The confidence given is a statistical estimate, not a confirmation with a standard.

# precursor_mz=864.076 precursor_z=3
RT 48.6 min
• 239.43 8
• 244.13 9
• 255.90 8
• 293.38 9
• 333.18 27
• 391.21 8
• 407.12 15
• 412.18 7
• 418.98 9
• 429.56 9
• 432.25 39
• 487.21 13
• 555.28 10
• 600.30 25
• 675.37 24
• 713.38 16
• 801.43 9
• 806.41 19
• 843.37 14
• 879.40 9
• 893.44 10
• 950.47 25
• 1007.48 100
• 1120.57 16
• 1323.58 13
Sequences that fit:
- LGGSDAVISGM[Oxidation]DFGFIGGSMGSVVGEK 0.90
Mods: oxidation on M11; Monoisotopic mass: 2589.2091 Da; Matched intensity: 76%; Backbone bonds with an ion: 11 of 26; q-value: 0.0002; Protein match: Acetyl-coenzyme A carboxylase carboxyl transferase subunit beta (accD, Q8KC71); Position in protein: 115-141; Measured neutral mass: 2589.206 Da; Stretches of unproven order: L1-V7, S9-G14, G21-V23, G25-K27
What each peak is: y3 +GEK = 333.18 | y4 +V = 432.25 | y7 +GSV = 675.37 | y8 +M = 806.41 | y9 +S = 893.44 | y10 +G = 950.47 | y11 +G = 1007.48 | y12 +I = 1120.57 | b7 = 600.30 | b8 +I = 713.38 | b14 = 1323.58 | b5-H2O = 412.18 | int(GSV) = 244.13 | int(SGM[Oxidation]D) = 407.12

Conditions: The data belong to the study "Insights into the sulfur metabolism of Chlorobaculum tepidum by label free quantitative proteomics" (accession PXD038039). Source species: Chlorobaculum tepidum TLS. Experimental condition: material: extracellular sulfur globules; time: 40 hours post incubation. Proteolysis was carried out with trypsin. Ions fragmented via HCD.